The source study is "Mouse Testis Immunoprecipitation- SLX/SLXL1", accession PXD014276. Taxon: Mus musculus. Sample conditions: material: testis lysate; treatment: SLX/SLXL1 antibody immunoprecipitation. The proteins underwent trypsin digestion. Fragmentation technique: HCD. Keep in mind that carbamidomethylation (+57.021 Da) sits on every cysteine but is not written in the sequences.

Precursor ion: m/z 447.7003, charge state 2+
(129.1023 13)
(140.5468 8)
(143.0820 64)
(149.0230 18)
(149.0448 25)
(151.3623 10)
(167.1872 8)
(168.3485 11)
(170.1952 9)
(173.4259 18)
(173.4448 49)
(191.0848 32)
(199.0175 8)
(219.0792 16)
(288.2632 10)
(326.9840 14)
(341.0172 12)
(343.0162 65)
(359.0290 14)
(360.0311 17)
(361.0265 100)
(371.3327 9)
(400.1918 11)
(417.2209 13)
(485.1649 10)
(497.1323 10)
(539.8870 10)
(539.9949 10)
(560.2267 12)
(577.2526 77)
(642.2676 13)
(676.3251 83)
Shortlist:
* SMVCNQR	0.90
Modified residues: only the fixed ones
Formula: C33H59N13O12S2
Calculated mass: 893.3848 Da
Error: +1.4 ppm
Bond coverage: 3 of 6
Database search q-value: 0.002
From protein: Ly6/PLAUR domain-containing protein 4 (Lypd4, Q8BVP6)
Protein positions: 52-58
Taxon: Mus musculus
Ions assigned: a2 = 191.0848 | b2 = 219.0792 | y3-NH3 = 400.1918 | y3 = 417.2209 | y4-NH3 = 560.2267 | y4 = 577.2526 | y5 = 676.3251